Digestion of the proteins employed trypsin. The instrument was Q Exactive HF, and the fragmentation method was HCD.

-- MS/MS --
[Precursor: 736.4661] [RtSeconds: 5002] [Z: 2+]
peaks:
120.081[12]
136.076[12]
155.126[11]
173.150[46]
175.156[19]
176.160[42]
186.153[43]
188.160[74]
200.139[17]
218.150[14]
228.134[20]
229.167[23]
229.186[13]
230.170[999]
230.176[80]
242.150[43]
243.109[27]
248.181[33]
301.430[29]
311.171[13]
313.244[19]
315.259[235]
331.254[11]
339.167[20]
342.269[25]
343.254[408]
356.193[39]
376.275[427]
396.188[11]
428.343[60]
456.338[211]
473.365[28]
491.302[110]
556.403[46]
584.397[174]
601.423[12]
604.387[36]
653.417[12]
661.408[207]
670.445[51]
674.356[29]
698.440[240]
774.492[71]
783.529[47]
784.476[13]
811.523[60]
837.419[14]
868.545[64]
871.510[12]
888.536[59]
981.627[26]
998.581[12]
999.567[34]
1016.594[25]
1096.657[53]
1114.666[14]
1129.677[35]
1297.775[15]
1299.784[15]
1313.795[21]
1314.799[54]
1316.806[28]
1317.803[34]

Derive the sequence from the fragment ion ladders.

Precursor neutral mass is 1470.918 Da (m/z 736.4661, charge state 2+).

The y-ion series, read from the C-terminus, with a start of 19.018 (water plus a proton):
y1 376.275: +357.257 = K(+229.16)
y2 491.302: +115.027 = D
y3 604.387: +113.085 = L/I
y4 661.408: +57.021 = G
y5 774.492: +113.084 = L/I
y6 888.536: +114.044 = N
y7 1016.594: +128.058 = Q
y8 1129.677: +113.083 = L/I
From the end of the y ladder to the whole peptide (MH+): 342.25 = L/I with the terminal +229.16

Take a proton (1.007) as the start and read the b series from the N-terminus:
b1 343.254: +342.247 = L/I with the terminal +229.16
b2 456.338: +113.084 = L/I
b3 584.397: +128.059 = Q
b4 698.440: +114.043 = N
b5 811.523: +113.083 = L/I
b6 868.545: +57.022 = G
b7 981.627: +113.082 = L/I
b8 1096.657: +115.030 = D
Spacing between the final b ion and MH+ minus water: 357.26 = K(+229.16)

For the matched peptide, (+229.16)-LLQNIGIDK(+229.16), the calculated mass is 1470.918 Da. These steps cannot tell L from I.

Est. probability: 99%
Peak labels: 376.28: y1, 491.30: y2, 604.39: y3, 661.41: y4, 774.49: y5, 888.54: y6, 1016.59: y7, 1129.68: y8, 343.25: b1, 456.34: b2, 584.40: b3, 698.44: b4, 811.52: b5, 868.55: b6, 981.63: b7, 1096.66: b8, 871.51: y6-NH3, 998.58: y7-H2O, 999.57: y7-NH3, 315.26: a1, 428.34: a2, 556.40: a3, 670.45: a4, 783.53: a5, 200.14: int(NI-CO), 228.13: int(NI), 242.15: int(LQ), 243.11: int(QN), 356.19: int(LQN), 230.17: tag ion